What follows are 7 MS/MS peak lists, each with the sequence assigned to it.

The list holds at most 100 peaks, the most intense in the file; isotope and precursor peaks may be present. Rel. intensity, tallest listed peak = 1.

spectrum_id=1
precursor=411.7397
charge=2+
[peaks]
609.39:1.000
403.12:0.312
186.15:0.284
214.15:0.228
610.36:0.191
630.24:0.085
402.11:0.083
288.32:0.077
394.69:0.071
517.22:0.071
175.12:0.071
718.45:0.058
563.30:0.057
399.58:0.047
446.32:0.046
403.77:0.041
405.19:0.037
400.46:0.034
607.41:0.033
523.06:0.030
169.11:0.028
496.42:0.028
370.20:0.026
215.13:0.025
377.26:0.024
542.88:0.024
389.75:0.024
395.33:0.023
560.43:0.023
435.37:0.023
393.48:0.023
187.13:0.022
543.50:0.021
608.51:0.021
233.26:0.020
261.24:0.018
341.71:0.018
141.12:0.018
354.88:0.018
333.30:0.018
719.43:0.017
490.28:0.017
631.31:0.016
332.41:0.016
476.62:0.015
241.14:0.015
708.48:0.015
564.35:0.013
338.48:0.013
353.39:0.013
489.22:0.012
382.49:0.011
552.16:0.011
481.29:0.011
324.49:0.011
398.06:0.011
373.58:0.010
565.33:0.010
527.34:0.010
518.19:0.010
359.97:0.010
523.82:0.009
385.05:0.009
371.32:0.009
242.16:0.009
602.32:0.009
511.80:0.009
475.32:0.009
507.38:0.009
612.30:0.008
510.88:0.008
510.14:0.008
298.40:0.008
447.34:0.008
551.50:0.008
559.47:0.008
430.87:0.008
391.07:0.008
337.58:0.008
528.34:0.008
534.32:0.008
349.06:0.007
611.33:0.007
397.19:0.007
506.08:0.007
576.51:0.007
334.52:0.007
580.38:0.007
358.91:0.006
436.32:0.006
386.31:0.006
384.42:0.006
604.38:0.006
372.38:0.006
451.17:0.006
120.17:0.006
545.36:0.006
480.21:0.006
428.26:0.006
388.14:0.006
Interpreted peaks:
y4: 446.32
y5 +Y: 609.39
b2 +NV: 214.15
b3 +Y: 377.26
b5-NH3: 560.43
a2: 186.15
p-H2O(2+): 403.12
y4+i: 447.34
y5+i: 610.36
Top hit: NVYLSVK
Chance of being right: 95%
Molecular formula: C38H63N9O11 | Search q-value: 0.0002 | Neutral mass: 821.465 Da

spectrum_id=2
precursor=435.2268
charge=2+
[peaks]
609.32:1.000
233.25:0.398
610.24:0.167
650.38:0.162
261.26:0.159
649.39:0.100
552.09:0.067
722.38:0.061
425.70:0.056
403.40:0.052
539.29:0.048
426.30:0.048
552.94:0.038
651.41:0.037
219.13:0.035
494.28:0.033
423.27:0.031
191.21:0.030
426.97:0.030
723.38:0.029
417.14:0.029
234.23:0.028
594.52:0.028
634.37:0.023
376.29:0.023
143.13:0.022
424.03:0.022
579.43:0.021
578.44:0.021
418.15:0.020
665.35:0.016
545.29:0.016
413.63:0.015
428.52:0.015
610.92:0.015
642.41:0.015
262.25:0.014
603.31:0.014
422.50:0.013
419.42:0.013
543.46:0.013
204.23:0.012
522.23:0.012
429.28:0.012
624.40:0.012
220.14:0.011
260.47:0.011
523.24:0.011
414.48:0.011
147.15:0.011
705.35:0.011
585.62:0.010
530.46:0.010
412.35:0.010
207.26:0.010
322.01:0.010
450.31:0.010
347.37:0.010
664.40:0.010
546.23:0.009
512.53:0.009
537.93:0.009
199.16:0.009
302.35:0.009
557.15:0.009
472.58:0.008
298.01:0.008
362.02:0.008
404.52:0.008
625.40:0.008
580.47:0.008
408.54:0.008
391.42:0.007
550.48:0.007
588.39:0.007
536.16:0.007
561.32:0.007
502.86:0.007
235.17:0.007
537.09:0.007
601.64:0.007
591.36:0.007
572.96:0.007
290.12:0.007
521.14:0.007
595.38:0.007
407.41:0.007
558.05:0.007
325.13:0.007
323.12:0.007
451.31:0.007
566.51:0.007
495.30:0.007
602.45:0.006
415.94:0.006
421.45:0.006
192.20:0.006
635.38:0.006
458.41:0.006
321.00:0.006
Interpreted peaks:
y4: 494.28
y5 +D: 609.32
y6 +I: 722.38
b2 +FI: 261.26
b3 +D: 376.29
b6 +M(+15.99)SL: 723.38
a2: 233.25
p-H2O(2+): 426.30
y4+i: 495.30
Top hit: FIDM(+15.99)SLK
Chance of being right: 98%
Molecular formula: C39H64N8O12S | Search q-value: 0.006 | Neutral mass: 868.439 Da

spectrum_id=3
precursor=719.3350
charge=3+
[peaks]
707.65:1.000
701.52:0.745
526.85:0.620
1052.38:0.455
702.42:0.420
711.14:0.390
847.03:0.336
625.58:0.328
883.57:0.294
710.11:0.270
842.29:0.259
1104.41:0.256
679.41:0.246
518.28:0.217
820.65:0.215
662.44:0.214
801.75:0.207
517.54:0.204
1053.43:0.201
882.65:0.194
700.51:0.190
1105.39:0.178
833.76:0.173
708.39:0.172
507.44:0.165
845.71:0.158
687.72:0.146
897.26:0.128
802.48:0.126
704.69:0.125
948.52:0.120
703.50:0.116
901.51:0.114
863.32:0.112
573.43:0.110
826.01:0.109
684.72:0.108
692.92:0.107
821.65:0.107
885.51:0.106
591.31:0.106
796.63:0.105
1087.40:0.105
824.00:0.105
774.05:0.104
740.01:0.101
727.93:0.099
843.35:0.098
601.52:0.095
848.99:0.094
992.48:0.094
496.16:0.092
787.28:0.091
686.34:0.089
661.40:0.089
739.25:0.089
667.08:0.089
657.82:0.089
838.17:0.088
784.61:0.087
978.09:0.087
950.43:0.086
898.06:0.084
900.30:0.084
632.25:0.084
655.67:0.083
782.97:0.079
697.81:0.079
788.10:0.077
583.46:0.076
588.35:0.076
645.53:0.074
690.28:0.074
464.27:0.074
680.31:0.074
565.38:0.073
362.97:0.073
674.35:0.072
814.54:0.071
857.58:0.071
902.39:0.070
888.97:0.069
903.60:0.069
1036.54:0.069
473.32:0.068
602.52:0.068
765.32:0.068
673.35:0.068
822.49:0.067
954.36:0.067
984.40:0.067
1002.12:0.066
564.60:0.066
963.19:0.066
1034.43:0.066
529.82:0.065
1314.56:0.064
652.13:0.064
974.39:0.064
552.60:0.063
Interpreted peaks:
y4: 464.27
y5 +T: 565.38
y6 +N: 679.41
y7 +Y: 842.29
y9 +PI: 1052.38
y9(2+): 526.85
y10(2+) +L: 583.46
y12(2+) +EC(+57.02): 727.93
y14(2+) +AN: 820.65
b6: 588.35
b9(2+) +NEC(+57.02): 496.16
b10 +L: 1104.41
b11(2+) +P: 601.52
b12 +I: 1314.56
b12(2+): 657.82
b13(2+) +Y: 739.25
b14(2+) +N: 796.63
b15(2+) +T: 847.03
b9-NH3: 974.39
a7: 674.35
y6+i: 680.31
y7+i: 843.35
y9+i: 1053.43
b10+i: 1105.39
Top hit: VNSSEANEC(+57.02)LPIYNTTTSR
Chance of being right: 99%
Molecular formula: C88H142N26O35S | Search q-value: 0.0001 | Neutral mass: 2154.983 Da

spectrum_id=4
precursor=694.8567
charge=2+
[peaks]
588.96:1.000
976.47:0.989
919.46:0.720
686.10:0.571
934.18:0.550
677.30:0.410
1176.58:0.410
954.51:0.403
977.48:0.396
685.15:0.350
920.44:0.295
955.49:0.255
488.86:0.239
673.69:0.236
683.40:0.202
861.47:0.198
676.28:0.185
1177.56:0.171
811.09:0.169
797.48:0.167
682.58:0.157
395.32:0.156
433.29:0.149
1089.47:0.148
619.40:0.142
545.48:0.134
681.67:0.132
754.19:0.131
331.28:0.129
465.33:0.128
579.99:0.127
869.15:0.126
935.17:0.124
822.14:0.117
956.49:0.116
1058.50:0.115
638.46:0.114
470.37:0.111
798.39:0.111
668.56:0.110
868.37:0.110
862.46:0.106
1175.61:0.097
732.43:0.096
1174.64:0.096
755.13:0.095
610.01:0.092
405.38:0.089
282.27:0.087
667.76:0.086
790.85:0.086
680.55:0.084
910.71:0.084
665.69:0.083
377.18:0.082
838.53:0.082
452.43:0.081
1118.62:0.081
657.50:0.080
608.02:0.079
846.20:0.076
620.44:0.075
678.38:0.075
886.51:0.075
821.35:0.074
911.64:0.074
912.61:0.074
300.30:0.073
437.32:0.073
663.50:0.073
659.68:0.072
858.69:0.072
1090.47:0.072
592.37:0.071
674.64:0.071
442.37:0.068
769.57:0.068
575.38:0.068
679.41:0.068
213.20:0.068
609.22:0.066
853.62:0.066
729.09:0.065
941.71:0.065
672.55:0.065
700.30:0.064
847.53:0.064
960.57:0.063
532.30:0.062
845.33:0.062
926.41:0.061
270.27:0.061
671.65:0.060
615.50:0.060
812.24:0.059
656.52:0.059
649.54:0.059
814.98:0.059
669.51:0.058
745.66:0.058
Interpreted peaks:
y3 +PSK: 331.28
y5 +FN: 592.37
y8 +PDD: 919.46
y9 +G: 976.47
y9(2+): 488.86
y10 +L: 1089.47
y10(2+): 545.48
y11 +S: 1176.58
y11(2+): 588.96
y12(2+) +V: 638.46
b2 +LV: 213.20
b3 +S: 300.30
b5 +LG: 470.37
b8 +PDD: 797.48
b10 +FN: 1058.50
y5-NH3: 575.38
b3-H2O: 282.27
b4-H2O: 395.32
b9-H2O: 926.41
a5: 442.37
p-H2O(2+): 686.10
b8+i: 798.39
y8+i: 920.44
y9+i: 977.48
y10+i: 1090.47
y11+i: 1177.56
Top hit: LVSLGPDDFNPSK
Chance of being right: 99%
Molecular formula: C62H97N15O21 | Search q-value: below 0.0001 | Neutral mass: 1387.699 Da

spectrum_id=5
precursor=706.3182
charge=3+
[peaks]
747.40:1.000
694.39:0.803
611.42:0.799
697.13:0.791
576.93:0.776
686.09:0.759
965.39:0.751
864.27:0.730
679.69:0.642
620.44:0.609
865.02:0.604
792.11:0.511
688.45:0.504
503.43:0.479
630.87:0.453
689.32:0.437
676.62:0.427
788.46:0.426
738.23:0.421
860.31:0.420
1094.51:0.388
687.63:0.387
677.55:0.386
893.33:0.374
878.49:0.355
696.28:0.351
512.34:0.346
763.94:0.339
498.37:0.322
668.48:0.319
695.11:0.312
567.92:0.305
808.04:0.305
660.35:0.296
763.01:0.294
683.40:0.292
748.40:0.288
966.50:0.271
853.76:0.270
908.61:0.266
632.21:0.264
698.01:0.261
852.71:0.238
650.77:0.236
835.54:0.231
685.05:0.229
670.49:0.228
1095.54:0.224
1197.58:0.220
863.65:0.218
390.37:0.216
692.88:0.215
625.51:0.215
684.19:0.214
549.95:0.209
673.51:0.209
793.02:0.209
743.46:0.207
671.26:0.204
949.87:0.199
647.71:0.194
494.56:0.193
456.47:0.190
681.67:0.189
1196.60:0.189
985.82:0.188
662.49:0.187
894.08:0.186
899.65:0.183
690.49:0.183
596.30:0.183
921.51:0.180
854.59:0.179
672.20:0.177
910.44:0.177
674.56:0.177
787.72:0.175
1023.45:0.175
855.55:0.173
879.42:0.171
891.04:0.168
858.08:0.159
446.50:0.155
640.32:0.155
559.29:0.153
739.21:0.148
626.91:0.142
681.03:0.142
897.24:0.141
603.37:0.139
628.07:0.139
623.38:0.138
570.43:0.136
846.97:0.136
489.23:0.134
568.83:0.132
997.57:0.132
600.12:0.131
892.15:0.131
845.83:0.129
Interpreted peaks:
y3 +NEK: 390.37
y4 +L: 503.43
y5 +E: 632.21
y6 +D: 747.40
y7 +M: 878.49
y8 +S: 965.39
y9 +E: 1094.51
y15(2+): 908.61
b8: 910.44
b9 +L: 1023.45
b9(2+): 512.34
b10(2+) +E: 576.93
b11(2+) +S: 620.44
b12(2+) +M: 686.09
b13(2+) +D: 743.46
b14(2+) +E: 808.04
b15(2+) +L: 864.27
b16(2+) +N: 921.51
y6+i: 748.40
y7+i: 879.42
y8+i: 966.50
y9+i: 1095.54
Top hit: DSVQQHNTLESMDELNEK
Chance of being right: 99%
Molecular formula: C85H137N25O36S | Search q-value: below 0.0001 | Neutral mass: 2115.933 Da

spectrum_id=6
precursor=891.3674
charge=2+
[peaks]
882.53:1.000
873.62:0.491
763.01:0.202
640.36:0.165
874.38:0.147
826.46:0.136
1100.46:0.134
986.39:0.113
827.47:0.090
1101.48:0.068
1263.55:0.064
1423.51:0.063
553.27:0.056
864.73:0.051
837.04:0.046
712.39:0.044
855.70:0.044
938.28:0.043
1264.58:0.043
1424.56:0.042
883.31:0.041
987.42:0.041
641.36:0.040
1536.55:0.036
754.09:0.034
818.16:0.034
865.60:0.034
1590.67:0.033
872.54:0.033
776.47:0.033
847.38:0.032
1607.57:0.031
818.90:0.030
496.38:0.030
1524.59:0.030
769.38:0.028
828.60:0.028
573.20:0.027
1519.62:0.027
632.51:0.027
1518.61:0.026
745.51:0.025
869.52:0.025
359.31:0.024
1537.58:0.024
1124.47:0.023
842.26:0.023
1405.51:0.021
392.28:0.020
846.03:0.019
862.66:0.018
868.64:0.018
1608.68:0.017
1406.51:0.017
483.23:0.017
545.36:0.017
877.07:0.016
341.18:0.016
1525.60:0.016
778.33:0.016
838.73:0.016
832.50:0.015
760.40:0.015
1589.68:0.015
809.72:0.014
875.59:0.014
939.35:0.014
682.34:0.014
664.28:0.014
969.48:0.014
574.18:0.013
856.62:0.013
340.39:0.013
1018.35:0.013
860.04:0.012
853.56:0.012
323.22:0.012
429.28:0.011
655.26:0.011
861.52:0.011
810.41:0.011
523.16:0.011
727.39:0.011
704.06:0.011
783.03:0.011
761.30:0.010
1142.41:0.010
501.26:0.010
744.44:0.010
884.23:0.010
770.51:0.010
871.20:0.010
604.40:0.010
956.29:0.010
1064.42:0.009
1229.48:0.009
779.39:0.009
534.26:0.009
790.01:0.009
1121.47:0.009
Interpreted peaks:
y4: 496.38
y5 +G: 553.27
y6 +S: 640.36
y7 +E: 769.38
y8 +G: 826.46
y9 +C(+57.02): 986.39
y10 +N: 1100.46
y11 +Y: 1263.55
y13 +TC(+57.02): 1524.59
y13(2+): 763.01
b13: 1536.55
b14 +A: 1607.57
b7-H2O: 938.28
b9-H2O: 1124.47
b13-H2O: 1518.61
b13-NH3: 1519.62
b14-NH3: 1590.67
p-H2O(2+): 882.53
y6+i: 641.36
y7+i: 770.51
y8+i: 827.47
y9+i: 987.42
y10+i: 1101.48
y11+i: 1264.58
y13+i: 1525.60
b13+i: 1537.58
b14+i: 1608.68
Top hit: EQTC(+57.02)YNC(+57.02)GESGHIAR
Chance of being right: 99%
Molecular formula: C70H108N24O27S2 | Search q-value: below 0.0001 | Neutral mass: 1780.720 Da

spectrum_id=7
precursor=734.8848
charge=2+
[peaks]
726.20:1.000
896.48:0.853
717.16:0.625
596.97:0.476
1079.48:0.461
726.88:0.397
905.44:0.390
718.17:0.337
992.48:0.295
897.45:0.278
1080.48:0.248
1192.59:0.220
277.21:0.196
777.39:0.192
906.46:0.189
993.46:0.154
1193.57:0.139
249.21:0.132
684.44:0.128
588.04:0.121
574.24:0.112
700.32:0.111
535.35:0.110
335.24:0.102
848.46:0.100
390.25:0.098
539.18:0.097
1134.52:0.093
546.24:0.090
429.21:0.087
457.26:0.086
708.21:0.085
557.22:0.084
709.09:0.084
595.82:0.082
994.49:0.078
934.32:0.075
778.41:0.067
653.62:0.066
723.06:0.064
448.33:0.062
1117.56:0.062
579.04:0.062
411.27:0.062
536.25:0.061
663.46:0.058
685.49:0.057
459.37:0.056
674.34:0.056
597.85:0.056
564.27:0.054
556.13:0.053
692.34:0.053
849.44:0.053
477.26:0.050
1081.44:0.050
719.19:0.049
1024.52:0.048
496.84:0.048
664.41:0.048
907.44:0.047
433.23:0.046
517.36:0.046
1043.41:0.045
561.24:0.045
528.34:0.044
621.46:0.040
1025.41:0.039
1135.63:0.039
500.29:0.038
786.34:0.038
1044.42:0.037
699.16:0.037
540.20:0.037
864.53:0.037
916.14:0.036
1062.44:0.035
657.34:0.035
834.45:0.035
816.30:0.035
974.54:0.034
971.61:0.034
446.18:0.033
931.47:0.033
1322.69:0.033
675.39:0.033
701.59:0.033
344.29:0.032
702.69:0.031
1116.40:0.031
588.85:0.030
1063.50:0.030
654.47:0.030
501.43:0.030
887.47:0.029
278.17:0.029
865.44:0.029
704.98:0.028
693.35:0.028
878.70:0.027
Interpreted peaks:
y3 +STK: 335.24
y4 +L: 448.33
y5 +S: 535.35
y6 +Q: 663.46
y7 +N: 777.39
y8 +A: 848.46
y9 +G: 905.44
y10 +S: 992.48
y11 +S: 1079.48
y12 +L: 1192.59
y12(2+): 596.97
b2 +YL: 277.21
b3 +L: 390.25
b4 +S: 477.26
b5 +S: 564.27
b7 +GA: 692.34
b11: 1134.52
b13 +ST: 1322.69
y5-H2O: 517.36
y9-H2O: 887.47
y10-H2O: 974.54
y11-NH3: 1062.44
y12-H2O(2+): 588.04
b5-H2O: 546.24
b7-H2O: 674.34
b11-NH3: 1117.56
a2: 249.21
p-H2O(2+): 726.20
b7+i: 693.35
y8+i: 849.44
y9+i: 906.46
y10+i: 993.46
y11-NH3+i: 1063.50
y11+i: 1080.48
b11+i: 1135.63
y12+i: 1193.57
Top hit: YLLSSGANQSLSTK
Chance of being right: 99%
Molecular formula: C63H105N17O23 | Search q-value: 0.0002 | Neutral mass: 1467.755 Da

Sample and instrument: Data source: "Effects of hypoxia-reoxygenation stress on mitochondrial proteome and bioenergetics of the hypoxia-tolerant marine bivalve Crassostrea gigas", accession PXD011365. Species of origin: Magallana gigas. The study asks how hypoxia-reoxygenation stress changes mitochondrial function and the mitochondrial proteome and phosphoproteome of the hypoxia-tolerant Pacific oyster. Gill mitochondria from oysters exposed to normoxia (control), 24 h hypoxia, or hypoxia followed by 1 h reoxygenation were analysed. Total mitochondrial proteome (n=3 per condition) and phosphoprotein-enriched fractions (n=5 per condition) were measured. Proteolytic enzyme: trypsin. The fragment scans are low resolution (about ±0.5 m/z).